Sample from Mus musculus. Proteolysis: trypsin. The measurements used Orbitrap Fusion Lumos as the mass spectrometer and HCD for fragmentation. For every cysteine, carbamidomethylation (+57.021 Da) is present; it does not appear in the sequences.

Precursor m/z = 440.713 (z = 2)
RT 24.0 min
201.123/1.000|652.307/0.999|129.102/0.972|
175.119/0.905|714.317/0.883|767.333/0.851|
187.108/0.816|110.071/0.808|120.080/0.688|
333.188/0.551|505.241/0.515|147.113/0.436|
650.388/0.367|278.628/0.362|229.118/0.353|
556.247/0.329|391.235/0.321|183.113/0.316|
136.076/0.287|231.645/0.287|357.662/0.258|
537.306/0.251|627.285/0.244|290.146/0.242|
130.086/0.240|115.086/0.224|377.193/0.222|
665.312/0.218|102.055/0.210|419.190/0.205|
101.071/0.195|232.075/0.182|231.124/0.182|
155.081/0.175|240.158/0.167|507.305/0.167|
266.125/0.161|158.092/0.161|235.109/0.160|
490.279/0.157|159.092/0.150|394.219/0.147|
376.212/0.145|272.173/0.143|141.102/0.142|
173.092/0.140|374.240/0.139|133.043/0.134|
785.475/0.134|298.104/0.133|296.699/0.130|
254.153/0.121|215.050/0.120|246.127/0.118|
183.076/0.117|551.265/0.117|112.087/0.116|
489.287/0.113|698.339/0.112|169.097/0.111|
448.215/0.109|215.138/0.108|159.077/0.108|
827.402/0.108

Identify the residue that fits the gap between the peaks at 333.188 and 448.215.
For a gap of 115.027, the match is aspartate (D), with residue mass 115.027.

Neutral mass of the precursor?
Multiplying (m/z − 1.00728) by 2 gives a neutral mass of 879.411 Da.

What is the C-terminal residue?
R = arginine.

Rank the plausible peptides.
IDFGDSAR
Assignment confidence: confident, 99%
Alternative assignments: -

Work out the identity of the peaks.
mz,ion
112.087,immonium R-NH3
120.080,immonium F
158.092,y1-NH3+
175.119,y1+
201.123,a2+
229.118,b2+
333.188,y3+
448.215,y4+
505.241,y5+
652.307,y6+
767.333,y7+
Apparently also in the isolation window: KHQLLEADISAHEDR, 4+, precursor 441.23. Ions: y2+ 290.146, b3+ 394.219, y3+ 419.190, b4+ 507.305, y4+ 556.247, y5+ 627.285, y6+ 714.317, y7+ 827.402